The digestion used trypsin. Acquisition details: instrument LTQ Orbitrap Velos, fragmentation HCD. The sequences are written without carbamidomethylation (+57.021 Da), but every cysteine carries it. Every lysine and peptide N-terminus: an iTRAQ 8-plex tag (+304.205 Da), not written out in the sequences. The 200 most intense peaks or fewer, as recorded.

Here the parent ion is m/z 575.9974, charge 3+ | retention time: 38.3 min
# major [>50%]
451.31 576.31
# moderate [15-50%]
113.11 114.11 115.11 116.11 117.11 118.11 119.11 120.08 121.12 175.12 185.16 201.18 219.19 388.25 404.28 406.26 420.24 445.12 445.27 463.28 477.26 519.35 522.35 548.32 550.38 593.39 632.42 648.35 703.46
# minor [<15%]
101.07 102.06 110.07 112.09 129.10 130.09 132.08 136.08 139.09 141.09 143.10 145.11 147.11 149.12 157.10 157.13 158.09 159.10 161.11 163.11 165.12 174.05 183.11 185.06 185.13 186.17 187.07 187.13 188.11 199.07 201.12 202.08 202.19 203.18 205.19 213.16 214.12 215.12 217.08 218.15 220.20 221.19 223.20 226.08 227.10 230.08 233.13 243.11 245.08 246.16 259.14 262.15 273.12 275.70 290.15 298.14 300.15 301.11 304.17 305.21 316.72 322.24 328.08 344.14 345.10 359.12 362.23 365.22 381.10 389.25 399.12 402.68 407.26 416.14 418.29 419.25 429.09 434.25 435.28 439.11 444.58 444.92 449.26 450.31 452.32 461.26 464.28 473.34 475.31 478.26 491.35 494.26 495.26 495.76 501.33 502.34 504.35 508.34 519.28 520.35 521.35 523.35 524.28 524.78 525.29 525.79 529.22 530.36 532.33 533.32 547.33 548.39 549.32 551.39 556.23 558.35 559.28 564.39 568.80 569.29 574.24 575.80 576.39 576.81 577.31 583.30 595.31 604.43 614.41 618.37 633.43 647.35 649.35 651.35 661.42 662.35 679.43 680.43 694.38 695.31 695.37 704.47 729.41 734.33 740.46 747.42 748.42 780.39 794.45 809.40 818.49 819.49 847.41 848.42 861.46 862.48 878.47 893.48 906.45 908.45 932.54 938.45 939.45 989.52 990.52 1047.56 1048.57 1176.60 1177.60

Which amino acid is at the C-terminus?
K (lysine).

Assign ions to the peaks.
451.31 -> y(1) +K, 550.38 -> y(2) +V, 275.70 -> y(2)^2+, 679.43 -> y(3) +E, 794.45 -> y(4) +D, 406.26 -> b(1) +T, 519.35 -> b(2) +I, 632.42 -> b(3) +L, 703.46 -> b(4) +A, 818.49 -> b(5) +D, 932.54 -> b(6) +N, 1047.56 -> b(7) +D, 1176.60 -> b(8) +E, 661.42 -> y(3)-H2O, 501.33 -> b(2)-H2O, 614.41 -> b(3)-H2O, 491.35 -> a(2), 604.43 -> a(3), 300.15 -> internal LAD, 301.11 -> internal ADN, 344.14 -> internal DEV, 345.10 -> internal DND, 359.12 -> internal NDE, 416.14 -> internal ADND, 102.06 -> Imm-E, 305.21 -> tag ion, 113.11 -> reporter ion, 114.11 -> reporter ion, 115.11 -> reporter ion, 116.11 -> reporter ion, 117.11 -> reporter ion, 118.11 -> reporter ion, 119.11 -> reporter ion, 121.12 -> reporter ion, 407.26 -> b(1) isotope, 452.32 -> y(1) isotope, 502.34 -> b(2)-H2O isotope, 520.35 -> b(2) isotope, 521.35 -> b(2) 2nd isotope, 551.39 -> y(2) isotope, 633.43 -> b(3) isotope, 680.43 -> y(3) isotope, 704.47 -> b(4) isotope, 819.49 -> b(5) isotope, 1048.57 -> b(7) isotope, 1177.60 -> b(8) isotope

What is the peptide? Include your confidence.
1) TILADNDEVK (99%)

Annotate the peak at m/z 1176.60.
m/z 1176.60 is assigned as b(8), that is, the first 8 residues (TILADNDE), charge 1+.